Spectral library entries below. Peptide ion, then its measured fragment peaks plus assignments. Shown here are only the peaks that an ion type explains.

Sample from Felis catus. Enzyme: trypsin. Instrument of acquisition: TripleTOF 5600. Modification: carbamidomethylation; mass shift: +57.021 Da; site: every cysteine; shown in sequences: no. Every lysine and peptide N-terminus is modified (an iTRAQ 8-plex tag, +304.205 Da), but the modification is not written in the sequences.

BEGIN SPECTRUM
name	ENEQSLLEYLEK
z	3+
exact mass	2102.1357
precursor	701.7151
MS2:
[136.08] 80 (imm Y)
[243.13] 17 (internal LE)
[305.21] 29 (cleaved tag)
[434.26] 25 (b1)
[451.32] 100 (y1)
[548.29] 21 (b2)
[562.36] 14 (y2-H2O)
[580.36] 53 (y2)
[677.33] 40 (b3)
[693.44] 24 (y3)
[805.39] 15 (b4)
[856.51] 13 (y4)
[874.42] 22 (b5-H2O)
[892.42] 45 (b5)
[985.55] 8 (y5)
[1005.51] 41 (b6)
[1098.62] 8 (y6)
[1118.62] 9 (b7)
[1247.65] 21 (b8)
END SPECTRUM
ID confidence: 0.99

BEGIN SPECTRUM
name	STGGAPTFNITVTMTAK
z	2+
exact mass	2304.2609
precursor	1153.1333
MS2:
[392.24] 4 (b1)
[451.32] 7 (y1)
[493.29] 2 (b2)
[522.35] 2 (y2)
[550.32] 1 (b3)
[607.33] 5 (b4)
[623.39] 4 (y3)
[660.36] 1 (b5-H2O)
[678.37] 15 (b5)
[754.44] 3 (y4)
[855.49] 6 (y5)
[876.47] 1 (b7)
[1023.55] 2 (b8)
[1055.59] 3 (y7)
[1137.58] 3 (b9)
[1144.12] 2 (precursor-H2O++)
[1144.64] 2 (precursor-NH3++)
[1250.67] 5 (b10)
[1282.75] 1 (y9)
[1351.72] 2 (b11)
[1432.78] 2 (b12-H2O)
[1450.77] 3 (b12)
[2305.27] 100 (precursor)
END SPECTRUM
ID confidence: 0.99

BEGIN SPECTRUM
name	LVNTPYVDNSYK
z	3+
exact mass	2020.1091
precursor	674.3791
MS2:
[136.08] 93 (imm Y)
[390.30] 17 (a1)
[418.30] 100 (b1)
[451.32] 64 (y1)
[517.36] 62 (b2)
[614.38] 23 (y2)
[631.42] 62 (b3)
[701.42] 16 (y3)
[704.46] 11 (a4)
[714.44] 42 (b4-H2O)
[732.46] 15 (b4)
[992.56] 28 (b6)
END SPECTRUM
ID confidence: 0.90